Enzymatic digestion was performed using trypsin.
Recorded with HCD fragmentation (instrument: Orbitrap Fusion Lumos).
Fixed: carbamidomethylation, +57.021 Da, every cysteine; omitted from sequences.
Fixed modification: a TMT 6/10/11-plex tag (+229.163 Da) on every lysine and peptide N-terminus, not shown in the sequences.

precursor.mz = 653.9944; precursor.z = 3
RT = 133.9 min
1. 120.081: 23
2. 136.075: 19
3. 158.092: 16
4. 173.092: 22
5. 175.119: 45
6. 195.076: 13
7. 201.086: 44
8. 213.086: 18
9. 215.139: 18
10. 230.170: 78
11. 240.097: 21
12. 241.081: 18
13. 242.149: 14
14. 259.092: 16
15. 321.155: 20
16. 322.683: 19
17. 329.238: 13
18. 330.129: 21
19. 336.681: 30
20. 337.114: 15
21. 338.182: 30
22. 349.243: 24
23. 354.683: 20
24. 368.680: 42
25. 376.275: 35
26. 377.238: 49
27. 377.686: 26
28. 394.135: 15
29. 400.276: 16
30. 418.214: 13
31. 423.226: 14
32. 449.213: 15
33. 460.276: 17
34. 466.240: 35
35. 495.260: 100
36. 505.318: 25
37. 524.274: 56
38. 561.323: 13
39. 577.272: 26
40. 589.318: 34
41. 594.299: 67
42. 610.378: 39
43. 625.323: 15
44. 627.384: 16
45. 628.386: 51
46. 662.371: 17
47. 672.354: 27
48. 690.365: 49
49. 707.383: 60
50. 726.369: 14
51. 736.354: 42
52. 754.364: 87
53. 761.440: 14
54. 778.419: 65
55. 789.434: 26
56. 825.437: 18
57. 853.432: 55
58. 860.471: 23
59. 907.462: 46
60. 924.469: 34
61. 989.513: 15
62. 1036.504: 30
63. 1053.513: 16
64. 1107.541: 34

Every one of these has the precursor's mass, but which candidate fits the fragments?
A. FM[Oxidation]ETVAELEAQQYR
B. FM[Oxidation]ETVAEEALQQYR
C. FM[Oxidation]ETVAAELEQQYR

B
Matched b and y ions stand at 13 for A, 15 for B and 11 for C.

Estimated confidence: firm
Assigned peaks: [(120.08, "imm(F)"), (136.08, "imm(Y)"), (158.09, "y1-NH3"), (173.09, "AE-CO internal"), (175.12, "y1"), (201.09, "AE internal"), (230.17, "cleaved tag"), (241.08, "EE-H2O internal"), (242.15, "LQ internal"), (259.09, "EE internal"), (321.16, "y2-NH3"), (330.13, "AEE internal"), (338.18, "y2"), (349.24, "a1"), (377.24, "b1"), (449.21, "y3-NH3"), (460.28, "b2-CH4SO"), (466.24, "y3"), (524.27, "b2"), (577.27, "y4-NH3"), (589.32, "b3-CH4SO"), (594.30, "y4"), (625.32, "a3"), (690.37, "b4-CH4SO"), (707.38, "y5"), (726.37, "a4"), (736.35, "b4-H2O"), (754.36, "b4"), (778.42, "y6"), (789.43, "b5-CH4SO"), (825.44, "a5"), (853.43, "b5"), (860.47, "b6-CH4SO"), (907.46, "y7"), (924.47, "b6"), (989.51, "b7-CH4SO"), (1036.50, "y8"), (1053.51, "b7"), (1107.54, "y9")]